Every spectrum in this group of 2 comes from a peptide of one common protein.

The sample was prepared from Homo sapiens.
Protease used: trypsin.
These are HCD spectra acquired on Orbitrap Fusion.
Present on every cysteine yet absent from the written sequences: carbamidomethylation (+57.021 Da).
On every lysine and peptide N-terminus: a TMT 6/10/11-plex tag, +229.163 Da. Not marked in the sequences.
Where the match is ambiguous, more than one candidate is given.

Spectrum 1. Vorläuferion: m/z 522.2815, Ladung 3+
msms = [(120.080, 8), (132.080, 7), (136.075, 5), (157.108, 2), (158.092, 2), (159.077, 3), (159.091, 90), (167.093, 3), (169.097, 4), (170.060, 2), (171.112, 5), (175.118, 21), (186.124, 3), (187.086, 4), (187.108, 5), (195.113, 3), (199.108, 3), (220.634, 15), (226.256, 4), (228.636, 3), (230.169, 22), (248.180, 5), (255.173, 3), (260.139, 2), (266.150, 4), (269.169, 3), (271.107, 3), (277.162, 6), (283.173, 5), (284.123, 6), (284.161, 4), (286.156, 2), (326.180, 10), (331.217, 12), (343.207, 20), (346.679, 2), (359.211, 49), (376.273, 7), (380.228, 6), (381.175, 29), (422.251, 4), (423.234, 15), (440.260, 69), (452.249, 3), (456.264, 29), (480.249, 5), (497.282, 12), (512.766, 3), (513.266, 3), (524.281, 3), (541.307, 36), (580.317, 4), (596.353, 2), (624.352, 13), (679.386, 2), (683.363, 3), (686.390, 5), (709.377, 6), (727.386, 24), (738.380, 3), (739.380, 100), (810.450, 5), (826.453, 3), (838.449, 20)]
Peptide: EPPADVWTPPAR
ID confidence: confident
Identified fragments: 175.118 y(1); 343.207 y(3); 440.260 y(4); 220.634 y(4) 2+; 541.307 y(5); 727.386 y(6); 826.453 y(7); 359.211 b(1); 456.264 b(2); 624.352 b(4); 739.380 b(5); 838.449 b(6); 157.108 y(1)-H2O; 158.092 y(1)-NH3; 326.180 y(3)-NH3; 422.251 y(4)-H2O; 423.234 y(4)-NH3; 524.281 y(5)-NH3; 709.377 y(6)-H2O; 331.217 a(1); 810.450 a(6); 169.097 int PA; 171.112 int TP-CO; 195.113 int PP; 199.108 int TP; 266.150 int PPA; 284.123 int PAD; 286.156 int VW; 381.175 int PPAD; 159.091 immonium W; 230.169 tag ion

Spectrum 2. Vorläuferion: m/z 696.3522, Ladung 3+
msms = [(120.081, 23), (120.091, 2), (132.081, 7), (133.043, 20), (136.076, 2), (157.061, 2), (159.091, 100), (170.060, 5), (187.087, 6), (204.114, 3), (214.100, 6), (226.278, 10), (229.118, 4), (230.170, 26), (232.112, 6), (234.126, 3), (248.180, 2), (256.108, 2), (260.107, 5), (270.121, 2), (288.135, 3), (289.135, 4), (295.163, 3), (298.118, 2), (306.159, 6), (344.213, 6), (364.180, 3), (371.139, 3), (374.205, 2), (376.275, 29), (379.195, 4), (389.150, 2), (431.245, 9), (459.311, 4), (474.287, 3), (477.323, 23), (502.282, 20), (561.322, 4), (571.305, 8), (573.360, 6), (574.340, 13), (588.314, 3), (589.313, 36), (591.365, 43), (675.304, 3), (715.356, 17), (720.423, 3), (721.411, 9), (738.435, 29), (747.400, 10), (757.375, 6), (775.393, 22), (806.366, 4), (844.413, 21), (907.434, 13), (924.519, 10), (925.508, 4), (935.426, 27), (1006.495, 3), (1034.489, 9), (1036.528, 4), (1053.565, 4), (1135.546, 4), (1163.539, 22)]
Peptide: NSASWCVEWFNTK
ID confidence: confident
Identified fragments: 376.275 y(1); 477.323 y(2); 591.365 y(3); 738.435 y(4); 924.519 y(5); 1053.565 y(6); 344.213 b(1); 431.245 b(2); 502.282 b(3); 589.313 b(4); 775.393 b(5); 935.426 b(6); 1034.489 b(7); 1163.539 b(8); 459.311 y(2)-H2O; 573.360 y(3)-H2O; 574.340 y(3)-NH3; 720.423 y(4)-H2O; 721.411 y(4)-NH3; 1036.528 y(6)-NH3; 571.305 b(4)-H2O; 757.375 b(5)-H2O; 474.287 a(3); 561.322 a(4); 747.400 a(5); 907.434 a(6); 1006.495 a(7); 1135.546 a(8); 229.118 int VE; 232.112 int CV-CO; 260.107 int CV; 371.139 int CVE-H2O; 389.150 int CVE; 120.081 immonium F; 133.043 immonium C(cam); 159.091 immonium W; 230.170 tag ion

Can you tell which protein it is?
E3 ubiquitin/ISG15 ligase TRIM25 (TRIM25, Q14258).

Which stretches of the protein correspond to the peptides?
EPPADVWTPPAR (84-95), NSASWCVEWFNTK (545-557).

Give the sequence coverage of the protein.
Sequence coverage: 25/630 residues, 4%.